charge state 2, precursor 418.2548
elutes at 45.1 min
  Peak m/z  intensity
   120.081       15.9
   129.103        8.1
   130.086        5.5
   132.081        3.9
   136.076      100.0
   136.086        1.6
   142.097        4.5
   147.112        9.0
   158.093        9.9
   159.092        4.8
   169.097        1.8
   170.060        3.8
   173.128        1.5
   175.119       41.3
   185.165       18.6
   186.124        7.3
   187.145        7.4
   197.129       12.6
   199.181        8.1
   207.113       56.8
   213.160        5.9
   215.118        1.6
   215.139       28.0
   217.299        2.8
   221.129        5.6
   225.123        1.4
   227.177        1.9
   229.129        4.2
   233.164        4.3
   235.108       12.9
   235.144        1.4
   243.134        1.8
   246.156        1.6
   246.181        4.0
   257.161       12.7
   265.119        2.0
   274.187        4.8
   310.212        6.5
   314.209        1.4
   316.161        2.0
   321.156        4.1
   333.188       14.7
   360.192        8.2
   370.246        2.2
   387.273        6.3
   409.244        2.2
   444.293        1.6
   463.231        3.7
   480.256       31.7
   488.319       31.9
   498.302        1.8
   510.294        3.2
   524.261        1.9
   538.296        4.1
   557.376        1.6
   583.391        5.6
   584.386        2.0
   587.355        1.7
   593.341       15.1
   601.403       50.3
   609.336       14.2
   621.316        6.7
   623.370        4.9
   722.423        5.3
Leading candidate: AYLTIVR
Match confidence: 99%
Mods: none
Matched intensity: 62%
From protein: Annexin A13 (Anxa13, Q99JG3)
Order not shown by the fragments: A1-Y2
Peak assignments: 136.076 is Imm-Y, 158.093 is y1-NH3, 175.119 is y1, 185.165 is internal IV-CO, 187.145 is internal LT-CO, 197.129 is internal LT-H2O, 207.113 is a2, 213.160 is internal IV, 215.139 is internal LT, 235.108 is b2, 257.161 is y2-NH3, 274.187 is y2, 314.209 is internal TIV, 370.246 is y3-NH3, 387.273 is y3, 488.319 is y4, 583.391 is y5-H2O, 601.403 is y5

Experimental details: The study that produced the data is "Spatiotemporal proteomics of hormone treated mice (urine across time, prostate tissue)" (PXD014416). This one is from Mus musculus. The sample: material: prostate; treatment: untreated; time: 8 weeks. The proteins were cleaved with trypsin. Instrument = Q Exactive; fragmentation = HCD.